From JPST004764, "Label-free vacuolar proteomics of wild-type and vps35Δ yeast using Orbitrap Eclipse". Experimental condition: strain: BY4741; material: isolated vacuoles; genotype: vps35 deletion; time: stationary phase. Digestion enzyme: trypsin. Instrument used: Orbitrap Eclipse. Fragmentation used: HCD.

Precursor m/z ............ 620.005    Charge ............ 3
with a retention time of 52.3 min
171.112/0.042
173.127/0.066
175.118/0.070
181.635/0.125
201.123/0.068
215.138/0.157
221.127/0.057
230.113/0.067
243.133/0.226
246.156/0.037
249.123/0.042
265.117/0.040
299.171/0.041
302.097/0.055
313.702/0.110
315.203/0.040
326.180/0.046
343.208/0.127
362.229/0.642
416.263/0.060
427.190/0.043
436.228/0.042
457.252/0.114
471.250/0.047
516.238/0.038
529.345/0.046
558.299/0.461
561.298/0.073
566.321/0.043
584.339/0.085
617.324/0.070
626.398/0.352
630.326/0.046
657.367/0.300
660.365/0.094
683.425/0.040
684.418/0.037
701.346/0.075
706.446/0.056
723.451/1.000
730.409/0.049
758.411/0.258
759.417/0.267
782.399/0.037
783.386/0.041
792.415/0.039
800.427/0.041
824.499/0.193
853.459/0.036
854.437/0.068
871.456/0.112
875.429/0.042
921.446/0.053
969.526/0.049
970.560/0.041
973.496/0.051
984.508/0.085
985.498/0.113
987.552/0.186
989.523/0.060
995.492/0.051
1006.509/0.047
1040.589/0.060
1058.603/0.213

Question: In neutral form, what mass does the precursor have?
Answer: It comes to 1856.993 Da, via (m/z − 1.00728) × 3.

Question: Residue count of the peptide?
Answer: Length: 18 residues.

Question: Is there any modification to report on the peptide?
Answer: No.

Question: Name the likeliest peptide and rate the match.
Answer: LEIGSNSVAYTPPIGAIR
Certainty: 99%

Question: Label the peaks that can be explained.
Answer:
  723.45 y7
  362.23 y7^2+
  626.40 y6
  243.13 b2
  1058.60 y10
  824.50 y8
  987.55 y9
  215.14 a2
  871.46 b9
  313.70 y6^2+
  701.35 b7
  175.12 y1
  1040.59 y10-H2O
  416.26 y4
  529.35 y5
  171.11 int(IG)
  783.39 b8-NH3
  265.12 int(YT)
  782.40 b8-H2O